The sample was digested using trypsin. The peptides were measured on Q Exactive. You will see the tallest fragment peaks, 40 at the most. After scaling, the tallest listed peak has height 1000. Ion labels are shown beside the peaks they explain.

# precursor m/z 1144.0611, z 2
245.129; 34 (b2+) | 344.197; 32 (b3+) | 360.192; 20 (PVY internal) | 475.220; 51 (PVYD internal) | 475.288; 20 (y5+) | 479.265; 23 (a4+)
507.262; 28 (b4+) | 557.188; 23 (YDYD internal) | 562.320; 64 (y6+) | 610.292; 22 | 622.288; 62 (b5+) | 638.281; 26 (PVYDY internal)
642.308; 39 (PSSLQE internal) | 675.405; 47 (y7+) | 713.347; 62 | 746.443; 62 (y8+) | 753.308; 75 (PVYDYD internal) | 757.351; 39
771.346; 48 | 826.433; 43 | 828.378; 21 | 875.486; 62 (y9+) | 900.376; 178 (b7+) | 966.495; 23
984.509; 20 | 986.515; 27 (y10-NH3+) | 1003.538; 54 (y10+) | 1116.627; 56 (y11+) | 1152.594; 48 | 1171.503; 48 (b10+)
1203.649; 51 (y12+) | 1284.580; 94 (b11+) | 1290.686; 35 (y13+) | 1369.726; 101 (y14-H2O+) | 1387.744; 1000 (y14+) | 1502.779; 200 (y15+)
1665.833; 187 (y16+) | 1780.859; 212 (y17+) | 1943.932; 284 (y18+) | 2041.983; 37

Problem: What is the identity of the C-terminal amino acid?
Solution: The residue is lysine (K).

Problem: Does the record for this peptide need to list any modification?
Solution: Negative.

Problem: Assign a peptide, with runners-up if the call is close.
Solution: FPVYDYDPSSLQEALSASVAK
Confidence: confident